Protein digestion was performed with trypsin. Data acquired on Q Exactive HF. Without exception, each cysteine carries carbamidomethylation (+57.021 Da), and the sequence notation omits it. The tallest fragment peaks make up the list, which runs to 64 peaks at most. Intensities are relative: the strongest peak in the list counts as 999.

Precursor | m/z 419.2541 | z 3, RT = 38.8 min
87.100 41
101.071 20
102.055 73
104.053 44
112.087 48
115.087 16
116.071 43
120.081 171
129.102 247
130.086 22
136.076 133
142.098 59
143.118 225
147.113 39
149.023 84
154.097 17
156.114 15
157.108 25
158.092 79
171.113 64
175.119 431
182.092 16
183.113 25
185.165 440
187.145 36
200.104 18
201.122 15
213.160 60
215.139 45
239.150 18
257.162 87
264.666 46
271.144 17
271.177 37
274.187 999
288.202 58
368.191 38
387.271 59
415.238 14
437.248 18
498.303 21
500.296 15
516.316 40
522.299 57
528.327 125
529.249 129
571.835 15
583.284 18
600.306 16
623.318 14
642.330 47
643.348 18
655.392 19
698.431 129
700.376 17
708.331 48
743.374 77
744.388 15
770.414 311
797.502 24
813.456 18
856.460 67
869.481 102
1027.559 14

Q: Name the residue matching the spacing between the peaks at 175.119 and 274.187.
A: The spacing comes out at 99.068. That corresponds to valine (V), residue mass 99.068.

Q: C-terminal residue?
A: R, that is, arginine.

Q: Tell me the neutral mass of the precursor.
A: Applying (m/z − 1.00728) × 3 yields 1254.740 Da.

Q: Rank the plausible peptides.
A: LVGILTNRDVR
Reliability: high

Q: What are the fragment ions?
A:
ion	m/z
y2	274.19
a2	185.17
y1	175.12
int. GI-CO	143.12
y2-NH3	257.16
y1-NH3	158.09
y6-NH3	743.37
y7-NH3	856.46
int. GI	171.11
b2	213.16
y9^2	522.30
imm(R-NH3)	112.09
y5-NH3	642.33
int. LT	215.14
int. LT-CO	187.15
y1-H2O	157.11
y7^2	437.25
y10^2	571.84

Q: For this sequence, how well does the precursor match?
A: Calculated m/z: 419.2542; error: -0.3 ppm.

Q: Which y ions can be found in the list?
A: y1, y2, y7, y9 and y10.

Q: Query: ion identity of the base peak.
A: The m/z 274.187 peak is y2, meaning the last 2 residues (VR), charge 1+.

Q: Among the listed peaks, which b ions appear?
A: b2.